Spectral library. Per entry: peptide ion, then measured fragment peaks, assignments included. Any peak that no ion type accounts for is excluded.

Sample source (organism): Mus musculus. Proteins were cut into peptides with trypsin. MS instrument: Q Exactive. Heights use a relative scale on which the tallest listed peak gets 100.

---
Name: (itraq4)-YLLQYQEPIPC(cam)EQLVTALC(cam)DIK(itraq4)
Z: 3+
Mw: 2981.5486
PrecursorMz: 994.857
mzs: [101.07, 133.04, 136.08, 145.11, 230.10, 240.10, 242.15, 258.09, 258.11, 276.07, 290.08, 291.21, 292.13, 308.17, 387.13, 389.15, 404.30, 418.14, 421.26, 506.35, 515.19, 519.32, 531.22, 534.34, 628.28, 634.41, 662.40, 679.35, 792.44, 797.47, 825.46, 863.48, 953.52, 964.53, 1063.59, 1082.56, 1176.68, 1179.61, 1292.70, 1293.70]
intensities: [6, 7, 17, 19, 22, 7, 9, 59, 13, 10, 11, 64, 10, 26, 33, 7, 85, 17, 44, 14, 51, 13, 6, 65, 19, 12, 100, 33, 22, 9, 37, 21, 18, 42, 22, 35, 7, 6, 8, 9]
assignment: ["imm Q", "imm C(cam)", "imm Y", "tag ion", "internal PC(cam)-28", "internal QE-18", "internal LQ", "internal PC(cam)", "internal QE", "internal C(cam)D", "internal C(cam)E", "y1", "internal QY", "b1", "internal PC(cam)E", "internal LC(cam)D", "y2", "internal C(cam)EQ", "b2", "a3", "internal PC(cam)EQ", "y3", "internal C(cam)EQL", "b3", "internal PC(cam)EQL", "a4", "b4", "y4", "y5", "a5", "b5", "y6", "b6", "y7", "y8", "b7", "y9", "b8", "b9", "b9 M+1"]
Reliability: 0.99

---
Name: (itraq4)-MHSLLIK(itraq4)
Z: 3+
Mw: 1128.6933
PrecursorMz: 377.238
mzs: [110.07, 145.11, 207.11, 225.10, 241.62, 248.15, 250.62, 274.19, 276.15, 291.21, 385.21, 404.30, 413.21, 472.24, 482.23, 500.24, 517.38, 595.31]
intensities: [26, 14, 15, 4, 10, 4, 13, 2, 8, 100, 5, 52, 17, 4, 19, 10, 12, 7]
assignment: ["imm H", "tag ion", "b2^2", "internal HS", "b3-18^2", "a1", "b3^2", "y1-17", "b1", "y1", "a2", "y2", "b2", "a3", "b3-18", "b3", "y3", "b4-18"]
Reliability: 0.99

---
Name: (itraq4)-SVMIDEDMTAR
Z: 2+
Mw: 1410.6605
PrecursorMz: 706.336
mzs: [145.11, 158.09, 175.12, 204.15, 232.14, 246.16, 303.21, 330.18, 331.21, 360.10, 434.26, 462.25, 478.24, 575.33, 593.27, 722.32, 837.34, 934.43, 950.42, 1081.46, 1180.54]
intensities: [100, 25, 100, 21, 56, 11, 16, 8, 49, 15, 18, 37, 80, 10, 18, 58, 33, 16, 32, 38, 24]
assignment: ["tag ion", "y1-17", "y1", "a1", "b1", "y2", "a2", "y3-17", "b2", "internal DED", "a3", "b3", "y4", "b4", "y5", "y6", "y7", "b7", "y8", "y9", "y10"]
Reliability: 0.99

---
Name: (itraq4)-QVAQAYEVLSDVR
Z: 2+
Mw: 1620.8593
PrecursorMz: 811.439
mzs: [101.07, 112.09, 136.08, 145.11, 158.09, 175.12, 200.10, 235.11, 245.17, 257.16, 271.14, 273.17, 274.19, 293.11, 299.17, 344.24, 346.14, 364.15, 372.23, 392.18, 415.22, 415.28, 443.27, 458.24, 463.22, 476.25, 492.21, 543.34, 554.30, 571.33, 589.33, 625.35, 642.37, 688.40, 805.43, 817.44, 917.45, 934.47, 980.50, 1033.54, 1051.54, 1161.59, 1162.58, 1179.60, 1250.64, 1349.71]
intensities: [2, 2, 11, 21, 5, 29, 4, 2, 12, 9, 3, 47, 100, 6, 2, 5, 2, 6, 16, 3, 2, 3, 20, 2, 2, 3, 2, 3, 4, 18, 4, 2, 12, 9, 3, 4, 2, 7, 11, 3, 14, 3, 4, 6, 18, 12]
assignment: ["imm Q", "imm R-17", "imm Y", "tag ion", "y1-17", "y1", "internal AQ", "internal AY", "a1", "y2-17", "internal AQA", "b1", "y2", "internal YE", "internal VAQ", "a2", "internal AYE-18", "internal AYE", "b2", "internal YEV", "internal VLSD", "a3", "b3", "y4-18", "internal AYEV", "y4", "internal QAYE", "a4", "b4-17", "b4", "y5", "b5-17", "b5", "y6", "b6", "y7", "b7-17", "b7", "y8", "b8", "y9", "y10-18", "y10-17", "y10", "y11", "y12"]
Reliability: 0.99